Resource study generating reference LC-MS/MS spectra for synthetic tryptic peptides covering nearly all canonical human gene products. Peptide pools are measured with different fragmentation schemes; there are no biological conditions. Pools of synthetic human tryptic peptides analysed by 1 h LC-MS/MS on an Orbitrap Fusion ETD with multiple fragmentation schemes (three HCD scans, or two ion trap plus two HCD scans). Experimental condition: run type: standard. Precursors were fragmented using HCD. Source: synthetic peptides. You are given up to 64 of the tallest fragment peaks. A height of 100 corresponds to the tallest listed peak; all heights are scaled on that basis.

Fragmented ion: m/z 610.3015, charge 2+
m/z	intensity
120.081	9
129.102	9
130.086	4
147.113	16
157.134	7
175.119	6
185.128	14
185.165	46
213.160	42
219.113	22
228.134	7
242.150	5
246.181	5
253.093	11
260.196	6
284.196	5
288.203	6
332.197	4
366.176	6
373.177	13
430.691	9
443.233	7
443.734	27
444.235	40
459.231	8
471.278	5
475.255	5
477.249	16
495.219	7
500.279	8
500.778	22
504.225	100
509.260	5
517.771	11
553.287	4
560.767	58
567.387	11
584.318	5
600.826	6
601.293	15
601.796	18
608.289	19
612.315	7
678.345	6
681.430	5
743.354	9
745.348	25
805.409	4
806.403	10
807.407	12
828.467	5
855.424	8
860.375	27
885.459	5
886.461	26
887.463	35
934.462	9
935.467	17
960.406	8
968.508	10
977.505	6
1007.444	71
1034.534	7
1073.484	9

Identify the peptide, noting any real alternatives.
* VLFDHMGC[Carbamidomethyl]LK (99%)

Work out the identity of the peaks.
- y8^2, 504.225
- y8, 1007.444
- y9^2, 560.767
- a2, 185.165
- b2, 213.160
- y7, 860.375
- y6, 745.348
- y5, 608.289
- precursor-18^2 13C, 601.796
- y1, 147.113
- y4, 477.249
- precursor-18^2, 601.293
- y6^2, 373.177
- internal DH, 253.093
- b6, 743.354
- y7^2, 430.691
- b9, 1073.484
- y1-18, 129.102
- imm(F), 120.081
- b8, 960.406
- b5, 612.315
- y8-18^2, 495.219
- y2, 260.196
- b4, 475.255
- a5, 584.318
- y1-17, 130.086